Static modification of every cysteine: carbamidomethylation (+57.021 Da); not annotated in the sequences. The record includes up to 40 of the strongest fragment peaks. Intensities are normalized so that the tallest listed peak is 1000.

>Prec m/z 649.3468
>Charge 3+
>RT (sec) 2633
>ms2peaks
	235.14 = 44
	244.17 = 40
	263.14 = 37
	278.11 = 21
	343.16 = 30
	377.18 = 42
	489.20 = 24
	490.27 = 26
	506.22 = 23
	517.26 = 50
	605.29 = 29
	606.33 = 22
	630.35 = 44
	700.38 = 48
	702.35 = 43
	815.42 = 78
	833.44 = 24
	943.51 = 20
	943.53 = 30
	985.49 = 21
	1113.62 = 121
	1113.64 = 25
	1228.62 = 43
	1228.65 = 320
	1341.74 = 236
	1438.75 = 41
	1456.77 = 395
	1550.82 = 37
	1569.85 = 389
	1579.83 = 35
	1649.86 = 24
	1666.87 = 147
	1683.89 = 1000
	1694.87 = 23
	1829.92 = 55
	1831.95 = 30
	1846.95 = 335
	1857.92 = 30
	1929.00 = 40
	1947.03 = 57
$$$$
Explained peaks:
mz,ion
244.17,y2 +PK
517.26,y5 +SN[Deamidated]A
630.35,y6 +L
815.42,y8 +NA
943.53,y9 +K
1113.62,y11 +GL
1228.65,y12 +N[Deamidated]
1341.74,y13 +I
1456.77,y14 +D
1569.85,y15 +L
1683.89,y16 +N
1846.95,y17 +Y
263.14,b2 +VY
377.18,b3 +N
490.27,b4 +L
605.29,b5 +D
1438.75,y14-H2O
1666.87,y16-NH3
833.44,y16-H2O 2+
1829.92,y17-NH3
700.38,b6-H2O
985.49,b9-H2O
1228.62,b11-NH3
235.14,a2
278.11,YN internal
506.22,YNLD internal
Peptide matches: {"VYNLDIN[Deamidated]GLKNALSN[Deamidated]APK": "very strong, 99%"}
PTMs: deamidation on N7 and deamidation on N15 | Formula: C86H140N22O29 | Monoisotopic mass: 1945.0157 Da | Mass error: +1.5 ppm | Share of listed intensity explained: 89% | Bond coverage: 12 of 17 | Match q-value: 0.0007 | Neutral mass: 1945.019 Da

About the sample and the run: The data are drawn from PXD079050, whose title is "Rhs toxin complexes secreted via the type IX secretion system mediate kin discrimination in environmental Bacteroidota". The material is from Chryseobacterium nematophagum. The sample: material: culture supernatant (secreted proteins); genotype: wild type; time: overnight culture; extract: TCA precipitation. Protease for the digest: trypsin. These spectra were measured on timsTOF HT.